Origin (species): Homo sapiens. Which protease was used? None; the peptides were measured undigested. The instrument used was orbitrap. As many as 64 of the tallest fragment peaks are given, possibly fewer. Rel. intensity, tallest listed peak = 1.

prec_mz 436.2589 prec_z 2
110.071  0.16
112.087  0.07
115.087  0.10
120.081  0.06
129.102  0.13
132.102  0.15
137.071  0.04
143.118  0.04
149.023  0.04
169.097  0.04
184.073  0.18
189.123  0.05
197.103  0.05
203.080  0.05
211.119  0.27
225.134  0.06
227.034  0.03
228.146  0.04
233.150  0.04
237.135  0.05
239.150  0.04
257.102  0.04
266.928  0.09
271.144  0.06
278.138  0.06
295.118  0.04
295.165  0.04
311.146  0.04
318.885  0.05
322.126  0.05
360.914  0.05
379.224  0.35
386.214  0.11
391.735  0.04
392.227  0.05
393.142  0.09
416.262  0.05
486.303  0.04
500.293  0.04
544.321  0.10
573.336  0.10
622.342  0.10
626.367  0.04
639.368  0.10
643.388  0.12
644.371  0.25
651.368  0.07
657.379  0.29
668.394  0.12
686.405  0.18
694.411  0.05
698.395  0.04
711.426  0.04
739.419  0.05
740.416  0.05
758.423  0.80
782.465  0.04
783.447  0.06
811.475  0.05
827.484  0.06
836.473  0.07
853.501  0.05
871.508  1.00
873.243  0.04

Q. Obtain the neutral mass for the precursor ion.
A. With 1.00728 as the proton mass, (m/z − 1.00728) × 2 = 870.503 Da.

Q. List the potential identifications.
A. ARASPRTL
P(correct): 99%

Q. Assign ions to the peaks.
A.
  112.09 R-17 immonium
  132.10 y1
  211.12 b2-17
  228.15 b2
  233.15 y2
  386.21 b4
  391.74 y7-18^2
  392.23 y7-17^2
  486.30 y4
  573.34 y5
  622.34 b6-17
  626.37 y6-18
  639.37 b6
  644.37 y6
  740.42 b7
  782.47 y7-18
  783.45 y7-17
  871.51 parent

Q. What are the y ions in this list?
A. y1, y2, y4, y5 and y6.

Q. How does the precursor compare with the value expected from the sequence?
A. Using the theoretical m/z of 436.2591, one obtains an error of -0.3 ppm.

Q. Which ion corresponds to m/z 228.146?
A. The peak at m/z 228.146 is b2: the first 2 residues (AR), charge 1+.

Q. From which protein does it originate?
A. Non-receptor tyrosine-protein kinase TYK2 (TYK2, P29597), residues 567 to 574.